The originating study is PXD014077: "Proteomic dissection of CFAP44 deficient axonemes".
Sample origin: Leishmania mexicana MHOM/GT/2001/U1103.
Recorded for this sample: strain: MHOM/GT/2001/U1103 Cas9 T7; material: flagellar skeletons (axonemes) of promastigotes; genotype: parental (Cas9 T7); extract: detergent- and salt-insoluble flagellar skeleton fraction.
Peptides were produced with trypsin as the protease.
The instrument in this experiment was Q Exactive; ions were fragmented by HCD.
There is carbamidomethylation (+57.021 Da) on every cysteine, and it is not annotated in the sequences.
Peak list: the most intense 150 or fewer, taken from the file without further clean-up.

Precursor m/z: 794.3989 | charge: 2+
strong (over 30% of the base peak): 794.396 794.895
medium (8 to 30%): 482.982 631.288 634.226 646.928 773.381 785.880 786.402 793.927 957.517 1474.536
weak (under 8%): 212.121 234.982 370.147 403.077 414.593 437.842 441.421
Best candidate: RMVEDLAAQVEGNR [60%]
Measured neutral mass: 1586.783 Da
Assignments: y7 at 773.38, y9 at 957.52, b5 at 631.29, precursor-NH3^2+ at 785.88, precursor^2+ at 794.40, precursor^2+ M+1 at 794.90